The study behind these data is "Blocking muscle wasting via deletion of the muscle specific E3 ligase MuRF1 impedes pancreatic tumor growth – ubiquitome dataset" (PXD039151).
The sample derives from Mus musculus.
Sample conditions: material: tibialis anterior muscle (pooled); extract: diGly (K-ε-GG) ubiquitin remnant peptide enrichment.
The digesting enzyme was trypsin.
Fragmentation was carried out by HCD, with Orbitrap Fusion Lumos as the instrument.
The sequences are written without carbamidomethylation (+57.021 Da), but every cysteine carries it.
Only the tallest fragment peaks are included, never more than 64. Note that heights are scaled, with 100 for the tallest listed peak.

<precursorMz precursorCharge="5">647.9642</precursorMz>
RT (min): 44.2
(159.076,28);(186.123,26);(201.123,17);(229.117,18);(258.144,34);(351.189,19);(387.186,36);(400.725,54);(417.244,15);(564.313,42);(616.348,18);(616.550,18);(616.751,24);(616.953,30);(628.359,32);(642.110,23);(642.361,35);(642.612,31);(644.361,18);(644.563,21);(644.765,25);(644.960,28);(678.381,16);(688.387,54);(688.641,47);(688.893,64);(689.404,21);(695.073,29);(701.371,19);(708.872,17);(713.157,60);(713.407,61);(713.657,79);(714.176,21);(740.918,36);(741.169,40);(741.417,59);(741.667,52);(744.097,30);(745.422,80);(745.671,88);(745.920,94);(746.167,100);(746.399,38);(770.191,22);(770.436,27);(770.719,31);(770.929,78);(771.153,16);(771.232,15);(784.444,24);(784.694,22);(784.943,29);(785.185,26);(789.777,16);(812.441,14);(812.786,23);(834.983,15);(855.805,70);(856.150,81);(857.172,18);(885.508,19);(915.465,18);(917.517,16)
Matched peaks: 159.076 -> b2, 201.123 -> y2-NH3, 258.144 -> b3, 351.189 -> y7++, 387.186 -> b4, 400.725 -> y8++, 417.244 -> y5, 564.313 -> y6, 616.348 -> y30^5, 616.550 -> y30^5 iso1, 616.751 -> y30^5 iso2, 616.953 -> y30^5 iso3, 628.359 -> y19+++, 644.361 -> parent-H2O^5, 644.563 -> parent-NH3^5, 644.765 -> parent-NH3^5 iso1, 644.960 -> parent-NH3^5 iso2, 695.073 -> y21+++, 701.371 -> y7, 744.097 -> y22+++, 770.929 -> y16++, 789.777 -> y23+++, 812.786 -> b24+++, 834.983 -> y17++, 855.805 -> y25+++, 885.508 -> y18++, 915.465 -> y9, 917.517 -> y27+++
Candidates, best first:
1. TGVEVGKPTHFTVLTKGAGKAKLDVHFAGAAK - high
Modified residues: none
Elemental formula: C147H239N41O41
Theoretical neutral mass: 3234.7877 Da
Matched intensity: 35%
Cleavages seen: 17 of 31
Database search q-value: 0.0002
Protein match: Filamin-C (Flnc, Q8VHX6)
Location: 881-912
Neutral mass: 3234.785 Da